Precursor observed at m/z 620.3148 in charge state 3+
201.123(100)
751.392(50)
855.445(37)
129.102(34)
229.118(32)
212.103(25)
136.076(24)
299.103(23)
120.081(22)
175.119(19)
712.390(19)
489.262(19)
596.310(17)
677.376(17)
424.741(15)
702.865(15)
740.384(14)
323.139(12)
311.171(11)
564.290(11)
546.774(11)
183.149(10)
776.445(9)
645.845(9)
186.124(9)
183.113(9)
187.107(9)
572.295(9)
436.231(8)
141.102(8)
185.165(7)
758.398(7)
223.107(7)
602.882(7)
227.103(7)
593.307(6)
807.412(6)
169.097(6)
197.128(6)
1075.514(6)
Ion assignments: Y immonium at 136.076, y1 at 175.119, a2 at 201.123, internal PN at 212.103, internal EP at 227.103, b2 at 229.118, internal PNV at 311.171, y7^2 at 424.741, y8^2 at 489.262, y9^2 at 546.774, y5 at 593.307, y10^2 at 596.310, y11^2 at 645.845, y12^2 at 702.865, y13^2 at 751.392, y9-17 at 1075.514
Ranked matches:
1. DLEPNVVDEVRTGPYR (prob. 0.99)
Chemical formula: C80H127N23O28; Share of listed intensity explained: 55%; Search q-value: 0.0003; Neutral mass: 1857.923 Da; Cleavage: one end was not made by the enzyme

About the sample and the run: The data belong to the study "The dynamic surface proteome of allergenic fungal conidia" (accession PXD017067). Sample details: organism: Alternaria alternata; material: resting conidia. Digestion: trypsin. Mass spectrometer used: Q Exactive.